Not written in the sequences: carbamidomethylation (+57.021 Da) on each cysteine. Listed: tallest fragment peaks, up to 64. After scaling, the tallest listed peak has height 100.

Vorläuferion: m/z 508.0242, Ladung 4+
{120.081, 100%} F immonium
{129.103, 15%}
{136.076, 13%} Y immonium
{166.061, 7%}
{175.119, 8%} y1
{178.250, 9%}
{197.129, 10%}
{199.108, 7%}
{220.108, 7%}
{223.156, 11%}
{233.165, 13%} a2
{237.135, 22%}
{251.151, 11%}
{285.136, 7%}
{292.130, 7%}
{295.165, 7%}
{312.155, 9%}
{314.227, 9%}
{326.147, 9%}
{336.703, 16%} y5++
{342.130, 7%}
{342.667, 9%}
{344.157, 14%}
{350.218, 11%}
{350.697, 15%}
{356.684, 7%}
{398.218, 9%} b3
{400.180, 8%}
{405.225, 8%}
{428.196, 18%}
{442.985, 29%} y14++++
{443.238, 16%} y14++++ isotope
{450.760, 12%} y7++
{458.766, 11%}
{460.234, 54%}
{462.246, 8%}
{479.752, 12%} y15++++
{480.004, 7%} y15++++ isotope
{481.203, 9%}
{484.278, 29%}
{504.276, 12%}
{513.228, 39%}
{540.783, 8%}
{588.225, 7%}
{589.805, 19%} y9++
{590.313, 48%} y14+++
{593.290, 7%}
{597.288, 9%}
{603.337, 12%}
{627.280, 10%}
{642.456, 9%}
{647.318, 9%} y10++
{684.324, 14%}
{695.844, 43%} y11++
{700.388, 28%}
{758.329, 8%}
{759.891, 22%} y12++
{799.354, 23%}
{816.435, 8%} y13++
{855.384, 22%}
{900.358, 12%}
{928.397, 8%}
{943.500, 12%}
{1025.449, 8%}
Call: LFHIKPDYDLDIMRPR
Est. probability: 0.99
Formula: C93H145N25O24S; Monoisotopic mass: 2028.0615 Da; Intensity explained: 39%; Backbone bonds with an ion: 10 of 15; Precursor neutral mass: 2028.068 Da
Likely also present: FPGLHGMFDPEDSHPGMR (4+, m/z 507.48): 460.234 y4, 684.324 y6, 799.354 y7, 928.397 y8, 1025.449 y9

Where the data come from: The sample was prepared from Moorella thermoacetica ATCC 39073. Digestion enzyme: trypsin. Instrument used: Orbitrap Fusion Lumos. Fragmentation used: HCD.